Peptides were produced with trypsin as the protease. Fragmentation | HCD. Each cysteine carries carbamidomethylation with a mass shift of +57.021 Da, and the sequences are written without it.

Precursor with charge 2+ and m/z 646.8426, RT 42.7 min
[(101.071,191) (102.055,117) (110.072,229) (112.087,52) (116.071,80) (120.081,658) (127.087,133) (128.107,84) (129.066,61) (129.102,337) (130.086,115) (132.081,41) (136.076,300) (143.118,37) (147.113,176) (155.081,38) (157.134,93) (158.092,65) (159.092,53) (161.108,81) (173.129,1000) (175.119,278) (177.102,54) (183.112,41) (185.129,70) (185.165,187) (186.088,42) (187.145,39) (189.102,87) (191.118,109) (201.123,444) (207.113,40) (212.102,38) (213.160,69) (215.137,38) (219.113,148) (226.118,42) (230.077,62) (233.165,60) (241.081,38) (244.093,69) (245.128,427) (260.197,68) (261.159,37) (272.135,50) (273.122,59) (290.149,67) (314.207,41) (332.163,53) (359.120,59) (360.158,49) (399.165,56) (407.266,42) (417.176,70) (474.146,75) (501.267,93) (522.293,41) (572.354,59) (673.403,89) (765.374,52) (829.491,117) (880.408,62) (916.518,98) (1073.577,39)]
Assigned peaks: 102.055 [imm(E)], 120.081 [imm(F)], 129.102 [y1-H2O+], 130.086 [y1-NH3+], 147.113 [y1+], 173.129 [a2+], 183.112 [b2-H2O+], 201.123 [b2+], 260.197 [y2+], 314.207 [b3+], 359.120 [internal DNE], 407.266 [y3+], 474.146 [internal DNED], 522.293 [y4+], 765.374 [y6+], 880.408 [y7+]
Suggested sequence: TVLVDNEDFLK 99%
Calculated monoisotopic mass: 1291.6660 Da
Share of listed intensity explained: 43%
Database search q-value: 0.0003
Precursor neutral mass: 1291.671 Da